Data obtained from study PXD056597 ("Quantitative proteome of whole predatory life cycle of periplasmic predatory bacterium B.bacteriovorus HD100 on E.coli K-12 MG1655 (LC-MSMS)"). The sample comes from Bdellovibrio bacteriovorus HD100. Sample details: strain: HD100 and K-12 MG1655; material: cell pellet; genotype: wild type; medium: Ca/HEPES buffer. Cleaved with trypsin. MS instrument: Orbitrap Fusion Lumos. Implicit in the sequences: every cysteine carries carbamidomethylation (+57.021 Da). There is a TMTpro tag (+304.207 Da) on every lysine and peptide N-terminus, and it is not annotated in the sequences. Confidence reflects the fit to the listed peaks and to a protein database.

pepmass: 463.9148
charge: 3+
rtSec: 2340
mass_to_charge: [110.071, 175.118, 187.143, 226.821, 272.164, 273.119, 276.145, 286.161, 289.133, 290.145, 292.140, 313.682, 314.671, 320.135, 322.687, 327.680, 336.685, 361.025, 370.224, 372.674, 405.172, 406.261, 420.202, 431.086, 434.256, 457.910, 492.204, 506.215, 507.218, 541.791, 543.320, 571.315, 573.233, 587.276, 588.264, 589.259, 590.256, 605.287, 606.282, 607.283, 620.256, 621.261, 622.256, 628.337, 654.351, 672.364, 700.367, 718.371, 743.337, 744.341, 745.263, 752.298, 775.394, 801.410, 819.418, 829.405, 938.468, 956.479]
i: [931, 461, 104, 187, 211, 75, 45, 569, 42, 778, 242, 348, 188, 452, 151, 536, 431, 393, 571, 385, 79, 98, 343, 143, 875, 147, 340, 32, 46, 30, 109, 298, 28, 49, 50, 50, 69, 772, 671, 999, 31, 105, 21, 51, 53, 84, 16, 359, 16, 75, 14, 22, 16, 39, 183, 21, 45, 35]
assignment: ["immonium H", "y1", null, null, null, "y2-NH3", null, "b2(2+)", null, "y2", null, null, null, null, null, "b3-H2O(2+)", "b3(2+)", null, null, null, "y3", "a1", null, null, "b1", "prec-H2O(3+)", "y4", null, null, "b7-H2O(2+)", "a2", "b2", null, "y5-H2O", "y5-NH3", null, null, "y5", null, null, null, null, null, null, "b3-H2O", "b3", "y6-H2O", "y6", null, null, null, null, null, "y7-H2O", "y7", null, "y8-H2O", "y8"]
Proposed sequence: EHTILSDDR (0.99)
Modifications: only the fixed ones | Calculated mass: 1388.7220 Da | Mass error: +0.4 ppm | Share of listed intensity explained: 55% | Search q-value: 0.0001 | From protein: Glycerol-3-phosphate dehydrogenase (glpD, Q6MR87) | Precursor neutral mass: 1388.723 Da